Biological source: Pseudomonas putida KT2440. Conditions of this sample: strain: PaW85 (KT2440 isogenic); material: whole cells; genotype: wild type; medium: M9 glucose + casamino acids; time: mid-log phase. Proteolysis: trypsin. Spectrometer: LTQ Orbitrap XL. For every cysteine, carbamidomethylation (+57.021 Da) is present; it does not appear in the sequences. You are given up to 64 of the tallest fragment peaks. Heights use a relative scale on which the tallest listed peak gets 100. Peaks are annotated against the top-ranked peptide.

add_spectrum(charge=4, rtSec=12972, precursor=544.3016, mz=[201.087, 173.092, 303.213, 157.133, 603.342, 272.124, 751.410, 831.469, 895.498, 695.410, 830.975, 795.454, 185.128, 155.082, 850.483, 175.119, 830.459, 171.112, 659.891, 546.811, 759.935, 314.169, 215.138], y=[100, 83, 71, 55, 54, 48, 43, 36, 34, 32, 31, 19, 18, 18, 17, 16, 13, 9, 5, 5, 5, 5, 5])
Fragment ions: 157.13 -> internal-AI-CO, 171.11 -> internal-GI, 173.09 -> a2, 175.12 -> y1, 185.13 -> internal-AI, 201.09 -> b2, 272.12 -> b3, 303.21 -> y2, 314.17 -> internal-EAI, 546.81 -> y9²⁺, 659.89 -> y11²⁺, 695.41 -> y12²⁺, 751.41 -> y6, 759.94 -> y13²⁺, 795.45 -> y14²⁺, 830.98 -> y15²⁺, 850.48 -> y7, 895.50 -> y16²⁺
Plausible peptides:
1) AEAIEAAEALLNKVGIYDKR	0.99
Modifications: none | Calculated mass: 2173.1743 Da | Share of listed intensity explained: 83% | Bond coverage: 13 of 19 | Protein match: Arginine/ornithine transport ATP-binding protein AotP (aotP, Q88R51) | Protein positions: 128-147 | Observed mass: 2173.177 Da | Order taken from the database: A1-E2, N12-K13, G15-D18